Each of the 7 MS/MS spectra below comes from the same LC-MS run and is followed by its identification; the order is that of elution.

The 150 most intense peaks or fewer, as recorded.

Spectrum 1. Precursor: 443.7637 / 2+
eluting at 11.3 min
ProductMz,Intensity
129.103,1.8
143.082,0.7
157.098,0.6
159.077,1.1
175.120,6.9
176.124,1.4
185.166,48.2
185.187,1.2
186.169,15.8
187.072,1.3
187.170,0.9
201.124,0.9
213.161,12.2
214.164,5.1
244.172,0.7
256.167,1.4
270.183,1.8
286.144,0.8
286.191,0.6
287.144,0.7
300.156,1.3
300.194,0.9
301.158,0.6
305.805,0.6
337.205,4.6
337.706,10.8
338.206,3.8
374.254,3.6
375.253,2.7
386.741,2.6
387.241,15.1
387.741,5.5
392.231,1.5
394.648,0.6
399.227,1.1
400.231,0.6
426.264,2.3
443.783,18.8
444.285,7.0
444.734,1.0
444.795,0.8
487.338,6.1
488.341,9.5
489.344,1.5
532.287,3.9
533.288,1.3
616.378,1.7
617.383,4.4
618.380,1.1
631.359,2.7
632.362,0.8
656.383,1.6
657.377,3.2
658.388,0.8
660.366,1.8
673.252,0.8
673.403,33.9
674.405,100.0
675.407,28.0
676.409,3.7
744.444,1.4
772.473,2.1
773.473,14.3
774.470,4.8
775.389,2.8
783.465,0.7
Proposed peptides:
1. AALVTQGAR, fairly high, 90%
Share of listed intensity explained: 5%
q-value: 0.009
Measured neutral mass: 885.513 Da
Matched peaks:
- y1, 175.120
- y5, 532.287
- y6, 631.359
- b3, 256.167
- y7, 744.444
- y1 M+1, 176.124
- y5 M+1, 533.288
- y6 M+1, 632.362
- b2, 143.082
Probable co-eluting peptide: LVGEIAKR, charge 2, m/z 443.28; its peaks: b2 213.161, b3 270.183, y3 374.254, b4 399.227, y4 487.338, y5 616.378, y6 673.403, y7 772.473

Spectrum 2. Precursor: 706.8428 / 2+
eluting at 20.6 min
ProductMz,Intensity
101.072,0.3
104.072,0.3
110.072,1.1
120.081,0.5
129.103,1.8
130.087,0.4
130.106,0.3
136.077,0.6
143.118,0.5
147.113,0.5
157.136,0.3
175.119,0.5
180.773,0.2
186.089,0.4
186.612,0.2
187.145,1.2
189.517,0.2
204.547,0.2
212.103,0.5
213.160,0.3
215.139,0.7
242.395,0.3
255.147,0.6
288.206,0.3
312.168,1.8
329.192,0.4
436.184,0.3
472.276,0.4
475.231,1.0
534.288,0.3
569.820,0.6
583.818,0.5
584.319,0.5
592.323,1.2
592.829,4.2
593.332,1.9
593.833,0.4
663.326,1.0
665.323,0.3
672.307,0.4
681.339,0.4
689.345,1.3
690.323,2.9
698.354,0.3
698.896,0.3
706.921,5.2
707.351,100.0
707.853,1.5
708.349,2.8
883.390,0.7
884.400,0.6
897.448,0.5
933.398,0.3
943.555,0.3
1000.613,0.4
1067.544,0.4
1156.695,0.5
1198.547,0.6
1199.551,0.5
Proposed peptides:
1. TLTDVSDATGNYR, fairly high, 90%
Share of listed intensity explained: 5%
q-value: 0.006
Measured neutral mass: 1411.671 Da
Matched peaks:
- a2, 187.145
- y6-H2O, 663.326
- b2, 215.139
- y8, 883.390
- Imm-Y, 136.077
- y8 M+1, 884.400
- y11, 1198.547
- y11 M+1, 1199.551
- y1, 175.119
- y6, 681.339

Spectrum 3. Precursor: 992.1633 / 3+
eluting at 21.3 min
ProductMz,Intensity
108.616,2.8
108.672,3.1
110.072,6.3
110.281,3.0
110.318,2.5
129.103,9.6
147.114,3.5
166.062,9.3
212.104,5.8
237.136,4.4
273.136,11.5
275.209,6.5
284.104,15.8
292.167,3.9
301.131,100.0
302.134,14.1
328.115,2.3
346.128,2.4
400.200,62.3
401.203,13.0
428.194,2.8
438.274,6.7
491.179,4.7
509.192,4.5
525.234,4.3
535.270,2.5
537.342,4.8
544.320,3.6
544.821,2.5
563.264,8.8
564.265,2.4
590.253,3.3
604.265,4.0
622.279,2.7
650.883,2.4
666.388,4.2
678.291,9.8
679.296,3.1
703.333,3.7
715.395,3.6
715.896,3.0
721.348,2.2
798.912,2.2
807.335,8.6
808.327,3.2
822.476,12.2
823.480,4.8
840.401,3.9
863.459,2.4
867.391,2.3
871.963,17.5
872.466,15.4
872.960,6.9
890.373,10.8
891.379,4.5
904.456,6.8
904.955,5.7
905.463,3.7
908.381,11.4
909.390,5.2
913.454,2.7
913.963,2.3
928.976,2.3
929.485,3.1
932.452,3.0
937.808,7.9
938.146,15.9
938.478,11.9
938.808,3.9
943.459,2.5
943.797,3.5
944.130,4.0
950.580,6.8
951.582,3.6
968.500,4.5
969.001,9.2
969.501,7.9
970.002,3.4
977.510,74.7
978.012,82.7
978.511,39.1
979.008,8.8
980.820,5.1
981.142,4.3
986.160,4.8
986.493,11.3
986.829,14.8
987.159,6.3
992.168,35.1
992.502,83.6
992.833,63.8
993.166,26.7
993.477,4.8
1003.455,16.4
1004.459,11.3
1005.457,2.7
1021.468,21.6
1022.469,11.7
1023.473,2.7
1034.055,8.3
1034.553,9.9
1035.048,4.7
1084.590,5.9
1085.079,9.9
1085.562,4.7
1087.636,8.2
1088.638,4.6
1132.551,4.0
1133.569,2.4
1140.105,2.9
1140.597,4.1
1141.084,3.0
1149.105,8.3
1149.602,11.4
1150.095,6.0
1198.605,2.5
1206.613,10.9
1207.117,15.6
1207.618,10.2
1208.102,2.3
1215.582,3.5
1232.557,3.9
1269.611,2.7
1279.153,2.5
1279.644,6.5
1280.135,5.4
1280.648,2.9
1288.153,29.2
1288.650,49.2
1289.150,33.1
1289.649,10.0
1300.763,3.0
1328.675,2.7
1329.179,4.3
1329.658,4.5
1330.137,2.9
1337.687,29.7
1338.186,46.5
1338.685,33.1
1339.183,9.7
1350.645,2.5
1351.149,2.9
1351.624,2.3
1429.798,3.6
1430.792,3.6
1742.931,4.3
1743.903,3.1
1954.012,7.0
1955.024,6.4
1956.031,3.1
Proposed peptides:
1. YHVYDETIPNPTDENVHKGVEVYKK, high, 99%
Share of listed intensity explained: 89%
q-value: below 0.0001
Measured neutral mass: 2973.468 Da
Matched peaks:
- b2, 301.131
- precursor+++ M+1, 992.502
- y17++ M+1, 978.012
- y17++, 977.510
- precursor+++ M+2, 992.833
- b3, 400.200
- y22++ M+1, 1288.650
- y23++ M+1, 1338.186
- y17++ M+2, 978.511
- precursor+++, 992.168
- y23++ M+2, 1338.685
- y22++ M+2, 1289.150
- y23++, 1337.687
- y22++, 1288.153
- precursor+++ M+3, 993.166
- b8, 1021.468
- y15++, 871.963
- b8-H2O, 1003.455
- y24+++ M+1, 938.146
- y21++ M+1, 1207.117
- y15++ M+1, 872.466
- precursor-NH3+++ M+1, 986.829
- b2 M+1, 302.134
- b3 M+1, 401.203
- y7, 822.476
- y24+++ M+2, 938.478
- b8 M+1, 1022.469
- a2, 273.136
- y20++ M+1, 1149.602
- b7, 908.381
- b8-H2O M+1, 1004.459
- precursor-NH3+++, 986.493
- y21++, 1206.613
- b7-H2O, 890.373
- y21++ M+2, 1207.618
- y22++ M+3, 1289.649
- y18++ M+1, 1034.553
- b5, 678.291
- y23++ M+3, 1339.183
- y1-H2O, 129.103
- y17-NH3++, 969.001
- y17++ M+3, 979.008
- b4, 563.264
- b6, 807.335
- y20++, 1149.105
- y18++, 1034.055
- y9, 1087.636
- y17-NH3++ M+1, 969.501
- y24+++, 937.808
- y17, 1954.012
- y15++ M+2, 872.960
- y8, 950.580
- y3, 438.274
- y22-NH3++, 1279.644
- y2, 275.209
- y17 M+1, 1955.024
- precursor-NH3+++ M+2, 987.159
- Imm-H, 110.072
- y20++ M+2, 1150.095
- y19++, 1084.590
- PN internal, 212.104
- b7 M+1, 909.390
- y7 M+1, 823.480
- y4, 537.342
- precursor-H2O+++, 986.160
- a8, 993.477
- y18++ M+2, 1035.048
- y9 M+1, 1088.638
- YDET internal, 509.192
- y17-H2O++, 968.500
- b7-H2O M+1, 891.379
- HV internal, 237.136
- PNPTD internal, 525.234
- y15, 1742.931
- y23-H2O++ M+1, 1329.179
- y5, 666.388
- y20-H2O++ M+1, 1140.597
- YK internal, 292.167
- y24+++ M+3, 938.808
- b10, 1232.557
- y12++, 715.395
- y8 M+1, 951.582
- y12, 1429.798
- y9++, 544.320
- y12 M+1, 1430.792
- y1, 147.114
- y17-NH3++ M+2, 970.002
- y16++ M+1, 929.485
- b5 M+1, 679.296
- y17 M+2, 1956.031
- y12++ M+1, 715.896
- b23++ M+1, 1351.149
- y20-H2O++, 1140.105
- b8-H2O M+2, 1005.457
- b8 M+2, 1023.473
- y23-H2O++, 1328.675
- y22-H2O++, 1279.153
- b23++, 1350.645
- y9++ M+1, 544.821
- a4, 535.270
- b4 M+1, 564.265
- y15-NH3++, 863.459
- DET internal, 346.128
- y11++, 650.883
- y16++, 928.976
- DET-H2O internal, 328.115

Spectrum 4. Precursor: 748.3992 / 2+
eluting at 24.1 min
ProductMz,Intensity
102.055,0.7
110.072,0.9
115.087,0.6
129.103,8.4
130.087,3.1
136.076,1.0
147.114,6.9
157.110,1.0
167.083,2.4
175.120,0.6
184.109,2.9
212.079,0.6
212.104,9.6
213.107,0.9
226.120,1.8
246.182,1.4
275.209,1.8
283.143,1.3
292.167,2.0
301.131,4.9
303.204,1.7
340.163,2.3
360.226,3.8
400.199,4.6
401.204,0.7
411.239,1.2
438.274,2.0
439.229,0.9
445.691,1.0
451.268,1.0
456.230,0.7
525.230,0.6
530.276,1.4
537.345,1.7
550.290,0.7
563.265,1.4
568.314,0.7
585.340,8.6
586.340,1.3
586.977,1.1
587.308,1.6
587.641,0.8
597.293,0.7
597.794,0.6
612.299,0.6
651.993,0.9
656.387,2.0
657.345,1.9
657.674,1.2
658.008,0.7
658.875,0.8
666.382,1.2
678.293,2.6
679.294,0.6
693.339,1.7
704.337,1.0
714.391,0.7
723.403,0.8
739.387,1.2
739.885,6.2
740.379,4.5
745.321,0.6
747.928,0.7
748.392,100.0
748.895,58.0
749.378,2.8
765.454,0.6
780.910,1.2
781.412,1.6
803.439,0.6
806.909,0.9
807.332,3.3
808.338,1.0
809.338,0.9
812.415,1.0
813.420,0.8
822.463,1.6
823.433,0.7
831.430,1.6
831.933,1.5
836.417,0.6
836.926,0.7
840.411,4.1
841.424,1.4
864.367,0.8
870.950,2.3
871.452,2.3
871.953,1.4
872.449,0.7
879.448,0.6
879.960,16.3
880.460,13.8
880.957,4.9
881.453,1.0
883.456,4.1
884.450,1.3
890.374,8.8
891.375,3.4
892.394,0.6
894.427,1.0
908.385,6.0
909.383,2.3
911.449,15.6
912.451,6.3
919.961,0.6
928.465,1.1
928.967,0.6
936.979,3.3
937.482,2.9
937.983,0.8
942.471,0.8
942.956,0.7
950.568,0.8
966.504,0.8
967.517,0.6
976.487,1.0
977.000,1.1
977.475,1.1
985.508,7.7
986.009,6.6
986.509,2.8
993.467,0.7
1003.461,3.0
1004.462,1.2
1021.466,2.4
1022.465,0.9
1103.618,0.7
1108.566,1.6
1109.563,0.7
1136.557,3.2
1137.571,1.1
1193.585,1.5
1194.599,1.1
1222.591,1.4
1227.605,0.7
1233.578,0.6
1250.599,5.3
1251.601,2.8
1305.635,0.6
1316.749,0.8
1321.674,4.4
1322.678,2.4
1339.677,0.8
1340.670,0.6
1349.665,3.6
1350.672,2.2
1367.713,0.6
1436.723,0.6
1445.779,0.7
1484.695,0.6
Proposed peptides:
1. RIMEYFAPQGGVK, high, 99%
Share of listed intensity explained: 58%
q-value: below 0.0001
Measured neutral mass: 1494.784 Da
Matched peaks:
- precursor++, 748.392
- precursor++ M+1, 748.895
- b7, 911.449
- y6, 585.340
- y1-H2O, 129.103
- y1, 147.114
- b7 M+1, 912.451
- precursor-NH3++, 739.885
- b11, 1250.599
- y12-H2O, 1321.674
- a7, 883.456
- b6, 840.411
- y4, 360.226
- b12, 1349.665
- b9, 1136.557
- y1-NH3, 130.087
- b11 M+1, 1251.601
- y12-H2O M+1, 1322.678
- PQGG internal, 340.163
- b12 M+1, 1350.672
- y7, 656.387
- b5, 693.339
- y3, 303.204
- a9, 1108.566
- b10, 1193.585
- b4, 530.276
- y2, 246.182
- PQG internal, 283.143
- y6 M+1, 586.340
- precursor-H2O++, 739.387
- a6, 812.415
- b7-NH3, 894.427
- Imm-Y, 136.076
- PQGGV internal, 439.229
- a6 M+1, 813.420
- y12, 1339.677
- y9, 966.504
- a9 M+1, 1109.563
- y6-NH3, 568.314
- Imm-E, 102.055
- b7++, 456.230
- b10++, 597.293
- b11-NH3, 1233.578
- y8, 803.439
- b10++ M+1, 597.794
- y12 M+1, 1340.670

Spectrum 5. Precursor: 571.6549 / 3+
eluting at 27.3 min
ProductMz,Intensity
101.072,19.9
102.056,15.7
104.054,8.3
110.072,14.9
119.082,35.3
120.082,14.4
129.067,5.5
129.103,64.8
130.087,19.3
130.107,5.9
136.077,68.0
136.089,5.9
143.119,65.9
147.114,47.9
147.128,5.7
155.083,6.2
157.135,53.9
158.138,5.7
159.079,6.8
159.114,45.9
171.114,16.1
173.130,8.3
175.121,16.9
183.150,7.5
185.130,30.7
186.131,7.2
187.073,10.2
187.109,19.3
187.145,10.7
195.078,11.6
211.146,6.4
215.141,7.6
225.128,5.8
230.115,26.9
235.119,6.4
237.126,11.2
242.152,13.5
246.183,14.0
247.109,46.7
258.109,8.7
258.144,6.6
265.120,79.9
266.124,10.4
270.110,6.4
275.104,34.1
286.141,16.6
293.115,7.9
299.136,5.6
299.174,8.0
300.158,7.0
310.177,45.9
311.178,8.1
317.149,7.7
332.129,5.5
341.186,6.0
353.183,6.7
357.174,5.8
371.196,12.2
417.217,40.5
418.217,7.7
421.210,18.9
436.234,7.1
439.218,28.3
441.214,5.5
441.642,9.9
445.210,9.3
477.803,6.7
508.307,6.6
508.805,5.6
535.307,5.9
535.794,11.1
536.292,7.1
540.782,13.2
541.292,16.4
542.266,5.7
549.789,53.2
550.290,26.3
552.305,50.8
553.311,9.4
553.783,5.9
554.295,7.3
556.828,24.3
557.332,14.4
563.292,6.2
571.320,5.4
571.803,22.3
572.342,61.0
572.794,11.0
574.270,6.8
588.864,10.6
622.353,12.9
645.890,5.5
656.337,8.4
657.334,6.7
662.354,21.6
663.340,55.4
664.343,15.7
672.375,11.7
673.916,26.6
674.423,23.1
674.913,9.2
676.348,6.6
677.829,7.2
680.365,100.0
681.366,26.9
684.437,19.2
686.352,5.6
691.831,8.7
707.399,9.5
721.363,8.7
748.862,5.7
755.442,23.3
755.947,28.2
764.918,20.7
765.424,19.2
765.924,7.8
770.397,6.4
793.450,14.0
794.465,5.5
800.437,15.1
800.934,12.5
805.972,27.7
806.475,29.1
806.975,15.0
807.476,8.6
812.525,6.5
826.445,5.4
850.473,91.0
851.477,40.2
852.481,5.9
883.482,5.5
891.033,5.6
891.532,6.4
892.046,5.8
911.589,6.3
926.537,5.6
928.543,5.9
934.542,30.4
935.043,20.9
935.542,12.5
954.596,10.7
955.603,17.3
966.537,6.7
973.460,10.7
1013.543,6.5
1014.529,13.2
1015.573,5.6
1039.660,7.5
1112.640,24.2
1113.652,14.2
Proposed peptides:
1. LADAVMPHLKVDYIK, high, 98%
Share of listed intensity explained: 23%
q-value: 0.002
Measured neutral mass: 1711.943 Da
Matched peaks:
- Imm-Y, 136.077
- y1-H2O, 129.103
- a2, 157.135
- y1, 147.114
- y5-H2O++, 310.177
- b2, 185.130
- y9++, 556.828
- y9, 1112.640
- y13++, 764.918
- y1-NH3, 130.087
- y13++ M+1, 765.424
- DAV internal, 286.141
- y14++, 800.437
- Imm-H, 110.072
- y9++ M+1, 557.332
- y9 M+1, 1113.652
- y10++, 622.353
- y14++ M+1, 800.934
- b4, 371.196
- y12++, 707.399
- ADA internal, 258.109
- Imm-M, 104.054
- y13++ M+2, 765.924
- b2 M+1, 186.131
- b3, 300.158
- b4-H2O, 353.183
- y8++, 508.307
- y1-H2O M+1, 130.107
- a2 M+1, 158.138
- y8++ M+1, 508.805
Probable co-eluting peptide: EYGIQLEYK, charge 2, m/z 571.79; its peaks: b2 293.115, y3 439.218, y4 552.305, y5 680.365, y6 793.450, y7 850.473, y8 1013.543

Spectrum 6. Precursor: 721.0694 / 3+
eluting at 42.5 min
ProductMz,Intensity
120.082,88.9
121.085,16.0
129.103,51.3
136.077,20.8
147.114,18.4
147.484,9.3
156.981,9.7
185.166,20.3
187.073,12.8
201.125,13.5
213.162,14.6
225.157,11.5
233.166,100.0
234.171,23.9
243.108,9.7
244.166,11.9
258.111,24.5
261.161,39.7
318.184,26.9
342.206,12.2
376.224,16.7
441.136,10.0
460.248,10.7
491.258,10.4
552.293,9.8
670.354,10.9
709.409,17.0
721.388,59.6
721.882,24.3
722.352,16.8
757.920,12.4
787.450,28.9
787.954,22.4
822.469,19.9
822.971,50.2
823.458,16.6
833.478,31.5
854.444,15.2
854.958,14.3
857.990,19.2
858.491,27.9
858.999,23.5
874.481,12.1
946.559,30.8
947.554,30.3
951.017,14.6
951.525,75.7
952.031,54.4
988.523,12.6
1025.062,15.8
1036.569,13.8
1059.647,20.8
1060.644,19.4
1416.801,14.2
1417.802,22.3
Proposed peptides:
1. LFGEAAGVDEIILTKLDGTAK, high, 99%
Share of listed intensity explained: 50%
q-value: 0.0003
Measured neutral mass: 2160.186 Da
Matched peaks:
- a2, 233.166
- Imm-F, 120.082
- y1-H2O, 129.103
- b2, 261.161
- y8, 833.478
- y9, 946.559
- y17++ M+1, 858.491
- b3, 318.184
- GEA internal, 258.111
- a2 M+1, 234.171
- y17++ M+2, 858.999
- y13 M+1, 1417.802
- y10, 1059.647
- y16++, 822.469
- y10 M+1, 1060.644
- y17++, 857.990
- y1, 147.114
- y4, 376.224
- Imm-F M+1, 121.085
- y19++, 951.017
- y13, 1416.801
- y2-NH3, 201.125
- GE internal, 187.073

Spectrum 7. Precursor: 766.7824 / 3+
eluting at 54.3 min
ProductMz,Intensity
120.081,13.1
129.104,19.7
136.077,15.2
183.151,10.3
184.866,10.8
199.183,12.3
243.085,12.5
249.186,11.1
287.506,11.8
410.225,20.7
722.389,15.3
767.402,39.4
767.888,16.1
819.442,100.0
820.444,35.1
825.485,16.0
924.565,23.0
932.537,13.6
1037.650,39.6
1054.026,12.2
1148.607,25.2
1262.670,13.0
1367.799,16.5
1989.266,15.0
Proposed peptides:
1. VKPFEPLILITDLPYEALAR, fairly high, 90%
Share of listed intensity explained: 58%
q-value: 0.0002
Measured neutral mass: 2297.325 Da
Matched peaks:
- y7, 819.442
- b9, 1037.650
- y7 M+1, 820.444
- y10, 1148.607
- b8, 924.565
- y7++, 410.225
- y6, 722.389
- Imm-Y, 136.077
- y8, 932.537
- Imm-F, 120.081

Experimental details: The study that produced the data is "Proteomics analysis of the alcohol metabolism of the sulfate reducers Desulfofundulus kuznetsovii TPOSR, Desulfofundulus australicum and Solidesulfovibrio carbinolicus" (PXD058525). Mid-exponential cells pelleted, sonicated, reduced (DTT), urea-denatured, acrylamide-alkylated, protein aggregation capture on magnetic beads, on-bead trypsin digestion, C8 cleanup; label-free nLC-MS/MS on Orbitrap Exploris 480. Peptides were produced with trypsin as the protease. Acquired on Orbitrap Exploris 480 with HCD.